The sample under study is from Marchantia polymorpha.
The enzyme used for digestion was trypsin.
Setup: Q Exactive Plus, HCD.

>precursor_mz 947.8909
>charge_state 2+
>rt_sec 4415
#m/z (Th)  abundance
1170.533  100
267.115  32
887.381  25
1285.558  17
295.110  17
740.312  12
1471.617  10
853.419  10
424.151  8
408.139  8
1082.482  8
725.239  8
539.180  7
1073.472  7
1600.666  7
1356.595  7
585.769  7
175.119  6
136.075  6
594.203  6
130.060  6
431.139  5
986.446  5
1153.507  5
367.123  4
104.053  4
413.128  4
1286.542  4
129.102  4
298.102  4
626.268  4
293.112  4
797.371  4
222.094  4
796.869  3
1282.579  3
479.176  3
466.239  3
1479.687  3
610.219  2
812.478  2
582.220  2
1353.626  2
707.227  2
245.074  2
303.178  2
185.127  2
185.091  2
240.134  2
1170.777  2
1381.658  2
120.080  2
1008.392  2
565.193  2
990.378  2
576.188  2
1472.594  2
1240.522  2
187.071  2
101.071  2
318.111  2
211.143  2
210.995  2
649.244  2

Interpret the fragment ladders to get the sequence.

With a charge of 2+, the precursor at m/z 947.8909 amounts to 1893.767 Da as a neutral molecule.

For the y series, read from the C-terminus and start from water plus a proton (19.018):
y1 175.119: +156.101 = R
y2 303.178: +128.059 = Q
y3 466.239: +163.061 = Y
y4 626.268: +160.029 = C(+57.02)
y5 740.312: +114.044 = N
y6 887.381: +147.069 = F
y7 986.446: +99.065 = V
y8 1073.472: +87.026 = S
y9 1170.533: +97.061 = P
y10 1285.558: +115.025 = D
y11 1356.595: +71.037 = A
y12 1471.617: +115.022 = D
y13 1600.666: +129.049 = E
MH+ minus the last y ion: 294.11 = a gap (could be F + M(+15.99), or M + Y, in either order)

Stepping through the b ions from the N-terminus, beginning from a proton (1.007):
b2 295.110: +294.103 = a gap (could be F + M(+15.99), or M + Y, in either order)
b3 424.151: +129.041 = E
b4 539.180: +115.029 = D
b5 610.219: +71.039 = A
b6 725.239: +115.020 = D
b? 1008.392: +283.153 = an unresolved gap

These singly charged ions give only part of the sequence: {294.103}EDADPSVFNC[Carbamidomethyl]YQR.

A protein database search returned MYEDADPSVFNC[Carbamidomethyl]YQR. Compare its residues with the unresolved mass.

MY accounts for the 294.103 gap (calc. 294.104).
Calculated mass 1893.766 Da; observed 1893.767 Da.

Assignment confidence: high
Fragment annotation:
| m/z | ion |
|---|---|
| 175.119 | y1 +R |
| 303.178 | y2 +Q |
| 466.239 | y3 +Y |
| 626.268 | y4 +C[Carbamidomethyl] |
| 740.312 | y5 +N |
| 887.381 | y6 +F |
| 986.446 | y7 +V |
| 1073.472 | y8 +S |
| 1170.533 | y9 +P |
| 585.769 | y9(2+) |
| 1285.558 | y10 +D |
| 1356.595 | y11 +A |
| 1471.617 | y12 +D |
| 1600.666 | y13 +E |
| 295.110 | b2 +MY |
| 424.151 | b3 +E |
| 539.180 | b4 +D |
| 610.219 | b5 +A |
| 725.239 | b6 +D |
| 1008.392 | b9 +PSV |
| 1153.507 | y9-NH3 |
| 707.227 | b6-H2O |
| 990.378 | b9-H2O |
| 267.115 | a2 |
| 582.220 | a5 |
| 185.091 | int. PS |
| 187.071 | int. DA |
| 245.074 | int. ED |
| 293.112 | int. YE |
| 408.139 | int. YED |
| 431.139 | int. EDAD |
| 479.176 | int. YEDA |
| 101.071 | immonium Q |
| 104.053 | immonium M |
| 120.080 | immonium F |
| 136.075 | immonium Y |